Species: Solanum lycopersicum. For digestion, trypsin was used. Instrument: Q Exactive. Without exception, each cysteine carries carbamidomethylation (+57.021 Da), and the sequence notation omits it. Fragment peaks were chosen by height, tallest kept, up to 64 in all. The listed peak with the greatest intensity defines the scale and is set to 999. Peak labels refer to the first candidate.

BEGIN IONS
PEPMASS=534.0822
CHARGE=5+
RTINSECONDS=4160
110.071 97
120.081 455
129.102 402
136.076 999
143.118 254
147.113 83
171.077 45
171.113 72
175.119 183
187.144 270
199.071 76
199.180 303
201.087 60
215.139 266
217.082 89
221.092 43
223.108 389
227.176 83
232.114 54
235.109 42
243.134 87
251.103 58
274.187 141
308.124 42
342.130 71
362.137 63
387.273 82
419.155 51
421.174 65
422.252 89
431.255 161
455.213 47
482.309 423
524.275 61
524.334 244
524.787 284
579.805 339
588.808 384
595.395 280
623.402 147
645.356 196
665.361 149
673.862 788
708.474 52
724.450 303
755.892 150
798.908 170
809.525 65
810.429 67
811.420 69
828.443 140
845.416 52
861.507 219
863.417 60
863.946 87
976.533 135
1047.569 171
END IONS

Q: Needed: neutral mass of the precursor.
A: First m/z − 1.00728, then × 5: 2665.375 Da.

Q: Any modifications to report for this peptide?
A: No.

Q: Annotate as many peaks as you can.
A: 175.12 = y1 +R | 274.19 = y2 +V | 387.27 = y3 +L | 524.33 = y4 +H | 623.40 = y5 +V | 724.45 = y6 +T | 861.51 = y7 +H | 431.26 = y7++ | 976.53 = y8 +D | 1047.57 = y9 +A | 588.81 = y10++ +E | 645.36 = y11++ +L | 673.86 = y12++ +G | 798.91 = y14++ +SY | 863.42 = y15++ +E | 227.18 = b2 +IL | 828.44 = b7 | 422.25 = y7-H2O++ | 579.81 = y10-H2O++ | 665.36 = y12-NH3++ | 810.43 = b7-H2O | 811.42 = b7-NH3 | 199.18 = a2 | 143.12 = GL-CO internal | 171.11 = GL internal | 187.14 = TL-CO internal | 199.07 = ES-H2O internal | 201.09 = EA internal | 215.14 = TL internal | 217.08 = ES internal | 221.09 = YG internal | 223.11 = SY-CO internal | 243.13 = LE internal | 251.10 = SY internal | 308.12 = SYG internal | 110.07 = immonium H | 136.08 = immonium Y

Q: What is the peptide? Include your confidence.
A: ILKDEQTLESYGLEADHTVHLVR
Assignment confidence: very strong

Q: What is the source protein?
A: Uncharacterized protein (LOC101265008, A0A3Q7FI77), residues 78 to 100.

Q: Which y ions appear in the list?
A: y1, y2, y3, y4, y5, y6, y7, y8, y9, y10, y11, y12, y14 and y15.

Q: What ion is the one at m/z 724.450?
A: For m/z 724.450, the assignment is y6: the last 6 residues (TVHLVR), charge 1+.

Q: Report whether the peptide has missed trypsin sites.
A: Uncut after K3; total 1.